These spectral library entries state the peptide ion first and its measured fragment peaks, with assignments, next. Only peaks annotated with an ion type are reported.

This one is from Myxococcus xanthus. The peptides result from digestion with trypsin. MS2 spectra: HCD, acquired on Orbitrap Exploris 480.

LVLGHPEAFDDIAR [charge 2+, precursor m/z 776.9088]
308.1729	11	int. LGH
359.2400	13	y3
474.2645	6	y4
492.3299	28	a5
517.2545	8	y9++
520.3224	28	b5
585.7770	11	y10++
614.2902	9	y11++
670.8309	16	y12++
767.8953	6	precursor-H2O++
768.4045	7	precursor-NH3++
807.3994	8	y7
936.4392	7	y8
1033.4946	100	y9
1194.5748	7	b11
1227.5680	10	y11
1340.6569	6	y12
Certainty: confident

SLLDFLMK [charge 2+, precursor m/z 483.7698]
278.1529	18	y2
376.1864	26	int. LDF
391.2382	7	y3
489.2707	10	int. LLDF
507.2255	4	int. DFLM
538.3055	16	y4
653.3309	30	y5
766.4168	100	y6
879.5106	7	y7
Certainty: confident